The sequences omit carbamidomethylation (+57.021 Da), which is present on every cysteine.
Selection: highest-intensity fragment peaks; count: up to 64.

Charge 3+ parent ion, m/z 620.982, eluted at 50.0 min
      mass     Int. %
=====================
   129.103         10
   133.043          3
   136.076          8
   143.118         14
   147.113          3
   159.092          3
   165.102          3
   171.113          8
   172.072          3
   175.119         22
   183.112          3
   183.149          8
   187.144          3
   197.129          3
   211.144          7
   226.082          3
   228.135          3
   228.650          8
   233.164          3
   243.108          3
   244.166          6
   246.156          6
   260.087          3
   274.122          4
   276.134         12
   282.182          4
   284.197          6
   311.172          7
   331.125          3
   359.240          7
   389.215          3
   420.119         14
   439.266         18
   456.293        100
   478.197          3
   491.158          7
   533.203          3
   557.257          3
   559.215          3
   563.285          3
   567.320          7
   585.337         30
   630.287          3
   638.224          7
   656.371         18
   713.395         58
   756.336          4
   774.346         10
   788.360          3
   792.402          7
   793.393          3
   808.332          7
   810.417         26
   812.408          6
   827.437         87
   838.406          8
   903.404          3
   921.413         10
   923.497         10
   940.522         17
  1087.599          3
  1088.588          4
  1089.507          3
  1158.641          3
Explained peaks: 175.119 [y1 +R], 246.156 [y2 +A], 359.240 [y3 +L], 456.293 [y4 +P], 228.650 [y4^2+], 585.337 [y5 +E], 656.371 [y6 +A], 713.395 [y7 +G], 827.437 [y8 +N], 940.522 [y9 +I], 1087.599 [y10 +F], 171.113 [b2 +GL], 284.197 [b3 +I], 774.346 [b8], 921.413 [b9 +F], 439.266 [y4-17], 567.320 [y5-18], 810.417 [y8-17], 923.497 [y9-17], 756.336 [b8-18], 903.404 [b9-18], 143.118 [a2], 172.072 [int. NG], 183.149 [int. PL-28], 211.144 [int. PL], 228.135 [int. IN], 243.108 [int. NGA], 260.087 [int. SGD], 274.122 [int. IC], 282.182 [int. PLA], 331.125 [int. SGDA], 420.119 [int. CSGD], 133.043 [imm C(cam)]
Call: GLICSGDAFINGAEPLAR 99%
Theoretical neutral mass: 1859.9200 Da
Explained intensity: 79%
Bonds covered: 12 of 17
Order not fixed by the main ion series: G1-L2, C4-A8

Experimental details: Digestion enzyme: trypsin. Fragmentation by HCD; spectra measured on Q Exactive HF.